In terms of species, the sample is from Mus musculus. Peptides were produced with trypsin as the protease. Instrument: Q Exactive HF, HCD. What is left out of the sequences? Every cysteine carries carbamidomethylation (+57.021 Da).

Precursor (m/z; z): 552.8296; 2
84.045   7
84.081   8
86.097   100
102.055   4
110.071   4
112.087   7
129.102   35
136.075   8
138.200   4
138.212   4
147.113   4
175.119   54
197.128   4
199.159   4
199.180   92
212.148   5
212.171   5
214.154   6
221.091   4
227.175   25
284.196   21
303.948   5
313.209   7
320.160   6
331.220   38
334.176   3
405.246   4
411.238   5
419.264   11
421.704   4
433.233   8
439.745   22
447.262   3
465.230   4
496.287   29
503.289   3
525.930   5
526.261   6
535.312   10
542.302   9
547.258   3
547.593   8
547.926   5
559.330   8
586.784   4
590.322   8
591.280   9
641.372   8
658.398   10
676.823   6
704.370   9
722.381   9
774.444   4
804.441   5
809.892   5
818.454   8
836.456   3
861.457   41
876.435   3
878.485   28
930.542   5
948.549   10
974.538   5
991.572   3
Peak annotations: 175.119 y1, 331.220 y2, 559.330 y4, 658.398 y5, 411.238 y6^2, 878.485 y7, 439.745 y7^2, 991.572 y8, 496.287 y8^2, 227.175 b2, 284.196 b3, 447.262 b4, 774.444 b7, 930.542 b8, 313.209 y2-H2O, 542.302 y4-NH3, 641.372 y5-NH3, 804.441 y6-NH3, 861.457 y7-NH3, 974.538 y8-NH3, 199.180 a2, 419.264 a4, 221.091 int GY, 320.160 int GYV, 334.176 int IGY, 84.045 imm. E-H2O, 86.097 imm. L/I, 102.055 imm. E, 112.087 imm. R-NH3, 136.075 imm. Y
Call: IIGYVVERR
Assignment confidence: 99%
Competing matches: none close
PTMs: none; Elemental formula: C50H85N15O13; Calculated mass: 1103.6451 Da; Precursor mass error: -0.4 ppm; Intensity explained: 72%; Bond coverage: 7 of 8; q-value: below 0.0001; From protein: Titin (Ttn, A2ASS6); Position in protein: 14910-14918; Taxon: Mus musculus; Precursor neutral mass: 1103.645 Da; Order taken from the database: V6-E7